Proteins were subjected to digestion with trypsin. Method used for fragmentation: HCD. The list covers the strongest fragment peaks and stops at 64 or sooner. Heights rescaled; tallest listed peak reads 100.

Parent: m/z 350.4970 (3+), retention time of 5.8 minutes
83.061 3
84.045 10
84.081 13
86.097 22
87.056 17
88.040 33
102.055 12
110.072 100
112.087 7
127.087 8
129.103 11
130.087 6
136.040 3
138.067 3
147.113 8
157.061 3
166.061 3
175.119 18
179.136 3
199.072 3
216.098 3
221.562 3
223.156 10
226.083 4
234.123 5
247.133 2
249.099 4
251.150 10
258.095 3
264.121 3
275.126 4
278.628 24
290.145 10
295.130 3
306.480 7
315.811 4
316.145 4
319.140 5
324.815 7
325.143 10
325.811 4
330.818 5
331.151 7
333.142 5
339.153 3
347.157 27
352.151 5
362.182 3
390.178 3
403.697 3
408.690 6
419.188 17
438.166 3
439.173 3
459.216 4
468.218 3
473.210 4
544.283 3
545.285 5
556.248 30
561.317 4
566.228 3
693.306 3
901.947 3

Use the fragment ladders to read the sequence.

Precursor at m/z 350.4970 and 3+, hence neutral mass 1048.469 Da.

We read the y series from the C-terminus, starting from water plus a proton (19.018):
y1 175.119: +156.101 = R
y2 290.145: +115.026 = D
y3 419.188: +129.043 = E
y4 556.248: +137.060 = H
y5 693.306: +137.058 = H
From the final y ion to the full peptide (MH+): 356.17 = a gap that this step does not resolve

So far the sequence reads {356.17}HHEDR, with masses in place of the unread parts.

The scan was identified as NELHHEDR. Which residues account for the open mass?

NEL weighs 356.170, for the gap of 356.17.
Its calculated mass is 1048.469 Da, and the precursor gives 1048.469.

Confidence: 0.99
What each peak is: 175.119 [y1+]; 290.145 [y2+]; 419.188 [y3+]; 556.248 [y4+]; 278.628 [y4++]; 693.306 [y5+]; 347.157 [y5++]; 403.697 [y6++]; 468.218 [y7++]; 459.216 [y7-H2O++]; 226.083 [b2-H2O+]; 87.056 [a1+]; 216.098 [a2+]; 223.156 [LH-CO internal]; 251.150 [LH internal]; 275.126 [HH internal]; 84.045 [E-H2O immonium]; 86.097 [L/I immonium]; 88.040 [D immonium]; 102.055 [E immonium]; 110.072 [H immonium]; 112.087 [R-NH3 immonium]